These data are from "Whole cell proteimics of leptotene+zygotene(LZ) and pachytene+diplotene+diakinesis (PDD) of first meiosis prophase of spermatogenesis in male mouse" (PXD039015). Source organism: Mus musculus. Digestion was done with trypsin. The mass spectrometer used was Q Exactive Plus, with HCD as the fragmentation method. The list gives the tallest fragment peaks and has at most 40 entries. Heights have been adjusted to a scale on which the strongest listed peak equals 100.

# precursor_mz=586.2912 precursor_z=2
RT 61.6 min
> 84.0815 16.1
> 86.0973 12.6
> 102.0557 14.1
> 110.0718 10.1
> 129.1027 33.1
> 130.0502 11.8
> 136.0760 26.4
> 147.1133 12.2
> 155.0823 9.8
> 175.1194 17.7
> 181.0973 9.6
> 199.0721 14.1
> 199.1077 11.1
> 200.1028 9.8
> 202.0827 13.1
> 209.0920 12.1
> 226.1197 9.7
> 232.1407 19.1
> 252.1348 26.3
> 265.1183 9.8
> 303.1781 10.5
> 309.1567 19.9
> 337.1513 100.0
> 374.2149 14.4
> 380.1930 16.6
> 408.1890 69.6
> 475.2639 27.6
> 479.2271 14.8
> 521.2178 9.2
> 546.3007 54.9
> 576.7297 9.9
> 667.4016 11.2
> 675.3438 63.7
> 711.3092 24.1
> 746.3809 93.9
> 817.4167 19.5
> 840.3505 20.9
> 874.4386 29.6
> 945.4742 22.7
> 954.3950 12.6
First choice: EPAGAAEATAAGR (prob. 99%)
Modified residues: none | Elemental formula: C47H78N16O19 | Precursor error: +4.2 ppm | Matched intensity: 65% | Protein's organism: Mus musculus
Fragment ions:
> 84.0815 16.1 (unassigned)
> 86.0973 12.6 (unassigned)
> 102.0557 14.1 (a1)
> 110.0718 10.1 (unassigned)
> 129.1027 33.1 (unassigned)
> 130.0502 11.8 (unassigned)
> 136.0760 26.4 (unassigned)
> 147.1133 12.2 (unassigned)
> 155.0823 9.8 (unassigned)
> 175.1194 17.7 (y1)
> 181.0973 9.6 (unassigned)
> 199.0721 14.1 (unassigned)
> 199.1077 11.1 (a2)
> 200.1028 9.8 (internal-AGA)
> 202.0827 13.1 (unassigned)
> 209.0920 12.1 (b2-H2O)
> 226.1197 9.7 (internal-PAG)
> 232.1407 19.1 (y2)
> 252.1348 26.3 (unassigned)
> 265.1183 9.8 (unassigned)
> 303.1781 10.5 (y3)
> 309.1567 19.9 (unassigned)
> 337.1513 100.0 (b4-H2O)
> 374.2149 14.4 (y4)
> 380.1930 16.6 (unassigned)
> 408.1890 69.6 (b5-H2O)
> 475.2639 27.6 (y5)
> 479.2271 14.8 (b6-H2O)
> 521.2178 9.2 (unassigned)
> 546.3007 54.9 (y6)
> 576.7297 9.9 (unassigned)
> 667.4016 11.2 (unassigned)
> 675.3438 63.7 (y7)
> 711.3092 24.1 (unassigned)
> 746.3809 93.9 (y8)
> 817.4167 19.5 (y9)
> 840.3505 20.9 (unassigned)
> 874.4386 29.6 (y10)
> 945.4742 22.7 (y11)
> 954.3950 12.6 (unassigned)